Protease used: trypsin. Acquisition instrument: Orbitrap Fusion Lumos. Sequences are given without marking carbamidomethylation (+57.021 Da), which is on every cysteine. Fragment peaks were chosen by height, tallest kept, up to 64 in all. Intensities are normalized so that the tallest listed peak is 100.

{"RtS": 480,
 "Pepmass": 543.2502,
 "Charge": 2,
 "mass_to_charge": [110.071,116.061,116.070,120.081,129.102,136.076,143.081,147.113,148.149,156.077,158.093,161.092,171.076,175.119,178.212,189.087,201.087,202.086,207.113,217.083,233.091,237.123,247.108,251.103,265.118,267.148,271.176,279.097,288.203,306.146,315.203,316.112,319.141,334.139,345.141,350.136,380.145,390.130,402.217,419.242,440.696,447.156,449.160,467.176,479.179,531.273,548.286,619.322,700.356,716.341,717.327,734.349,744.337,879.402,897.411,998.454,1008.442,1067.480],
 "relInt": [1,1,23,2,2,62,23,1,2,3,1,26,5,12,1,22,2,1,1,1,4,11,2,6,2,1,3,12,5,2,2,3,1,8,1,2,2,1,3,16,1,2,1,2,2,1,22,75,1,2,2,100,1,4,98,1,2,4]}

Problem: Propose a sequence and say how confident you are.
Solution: {"STYDAEMLR": "99%"}

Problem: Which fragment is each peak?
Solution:
imm(Y)	136.08
y1-NH3	158.09
a2	161.09
b2-H2O	171.08
y1	175.12
b2	189.09
int(AE)	201.09
int(TY-CO)	237.12
int(TY-H2O)	247.11
int(YD-CO)	251.10
int(TY)	265.12
y2-NH3	271.18
int(YD)	279.10
y2	288.20
int(DAE)	316.11
b3-H2O	334.14
int(YDA)	350.14
int(TYD)	380.15
y3-NH3	402.22
y3	419.24
y7-NH3++	440.70
int(DAEM)	447.16
b4	467.18
int(YDAE)	479.18
y4	548.29
y5	619.32
y6-H2O	716.34
y6-NH3	717.33
y6	734.35
y7-H2O	879.40
y7	897.41
y8	998.45

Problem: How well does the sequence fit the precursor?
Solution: The calculated m/z equals 543.2502; accordingly, the error equals -0.1 ppm.

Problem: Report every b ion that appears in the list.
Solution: b2 and b4.